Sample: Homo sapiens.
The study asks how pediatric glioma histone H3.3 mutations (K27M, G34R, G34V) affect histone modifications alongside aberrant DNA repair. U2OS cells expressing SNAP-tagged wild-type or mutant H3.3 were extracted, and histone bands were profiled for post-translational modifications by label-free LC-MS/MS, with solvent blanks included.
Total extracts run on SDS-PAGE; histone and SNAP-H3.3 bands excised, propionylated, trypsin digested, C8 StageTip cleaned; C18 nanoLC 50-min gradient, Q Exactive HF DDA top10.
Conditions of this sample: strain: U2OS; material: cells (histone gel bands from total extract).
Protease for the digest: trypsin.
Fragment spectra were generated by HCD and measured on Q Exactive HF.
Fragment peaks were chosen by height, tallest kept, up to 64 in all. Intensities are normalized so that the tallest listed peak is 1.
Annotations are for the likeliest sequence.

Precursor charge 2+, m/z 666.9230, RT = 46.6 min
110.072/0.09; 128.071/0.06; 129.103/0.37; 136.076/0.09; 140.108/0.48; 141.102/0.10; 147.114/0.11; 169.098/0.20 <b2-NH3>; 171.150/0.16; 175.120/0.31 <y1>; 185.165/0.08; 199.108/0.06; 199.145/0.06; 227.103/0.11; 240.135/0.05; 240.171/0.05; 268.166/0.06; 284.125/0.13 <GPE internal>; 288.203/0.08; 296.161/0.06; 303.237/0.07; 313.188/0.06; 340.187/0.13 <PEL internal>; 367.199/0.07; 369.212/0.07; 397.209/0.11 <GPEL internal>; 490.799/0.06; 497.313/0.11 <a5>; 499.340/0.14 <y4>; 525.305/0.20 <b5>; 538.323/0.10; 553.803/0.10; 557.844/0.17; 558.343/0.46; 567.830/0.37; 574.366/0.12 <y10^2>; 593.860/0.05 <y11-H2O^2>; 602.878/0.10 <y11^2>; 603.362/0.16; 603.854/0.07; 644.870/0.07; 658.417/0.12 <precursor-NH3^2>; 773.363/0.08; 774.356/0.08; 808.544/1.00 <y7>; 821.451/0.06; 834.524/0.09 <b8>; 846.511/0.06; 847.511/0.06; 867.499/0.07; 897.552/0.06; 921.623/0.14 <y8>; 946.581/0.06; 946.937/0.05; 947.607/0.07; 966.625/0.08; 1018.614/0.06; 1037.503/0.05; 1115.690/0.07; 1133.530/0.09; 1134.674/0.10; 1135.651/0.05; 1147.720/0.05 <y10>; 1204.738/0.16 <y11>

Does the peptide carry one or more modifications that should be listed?
No, none to report.

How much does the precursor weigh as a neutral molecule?
Subtract 1.00728 from the m/z and multiply the result by 2: 1331.831 Da.

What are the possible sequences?
KGPELPLVPVKR 0.99

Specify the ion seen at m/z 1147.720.
m/z 1147.720 is labelled y10, which refers to the last 10 residues (PELPLVPVKR), charge 1+.

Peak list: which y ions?
y1, y4, y7, y8, y10 and y11.